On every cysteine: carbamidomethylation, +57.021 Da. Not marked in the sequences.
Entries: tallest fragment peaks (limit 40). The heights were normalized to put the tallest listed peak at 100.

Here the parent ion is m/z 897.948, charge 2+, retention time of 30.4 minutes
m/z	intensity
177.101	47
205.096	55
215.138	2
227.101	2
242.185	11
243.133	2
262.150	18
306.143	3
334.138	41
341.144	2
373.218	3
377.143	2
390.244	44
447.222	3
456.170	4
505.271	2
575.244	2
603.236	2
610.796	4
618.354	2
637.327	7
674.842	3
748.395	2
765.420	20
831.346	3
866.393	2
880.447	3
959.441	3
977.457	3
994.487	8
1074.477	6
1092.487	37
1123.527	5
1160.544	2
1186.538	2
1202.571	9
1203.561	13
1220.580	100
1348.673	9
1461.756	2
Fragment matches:
m/z 390.24: y3 +SRK
m/z 505.27: y4 +D
m/z 618.35: y5 +L
m/z 765.42: y6 +F
m/z 880.45: y7 +D
m/z 994.49: y8 +N
m/z 1123.53: y9 +E
m/z 1220.58: y10 +P
m/z 610.80: y10++
m/z 1348.67: y11 +K
m/z 674.84: y11++
m/z 1461.76: y12 +L
m/z 205.10: b2 +GF
m/z 334.14: b3 +E
m/z 447.22: b4 +L
m/z 373.22: y3-NH3
m/z 748.40: y6-NH3
m/z 977.46: y8-NH3
m/z 1202.57: y10-H2O
m/z 1203.56: y10-NH3
m/z 177.10: a2
m/z 306.14: a3
m/z 215.14: internal EL-CO
m/z 227.10: internal PE
m/z 242.19: internal LK
m/z 243.13: internal EL
m/z 341.14: internal PEN
m/z 377.14: internal NDF
m/z 456.17: internal PEND
m/z 603.24: internal PENDF
Sequences that fit:
  GFELKPENDFLDSRK, 0.99
Elemental formula: C80H123N21O26 | Calculated monoisotopic mass: 1793.8948 Da | Bonds covered: 11 of 14 | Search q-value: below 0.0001 | Species: Flavobacterium johnsoniae | Observed mass: 1793.881 Da

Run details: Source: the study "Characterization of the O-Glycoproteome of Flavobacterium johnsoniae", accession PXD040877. Species: Flavobacterium johnsoniae UW101. Conditions of this sample: strain: UW101; material: soluble fraction; extract: SDS-PAGE gel bands, trypsin digest. Proteins were proteolysed with trypsin. The mass spectrometer was Orbitrap Fusion Lumos.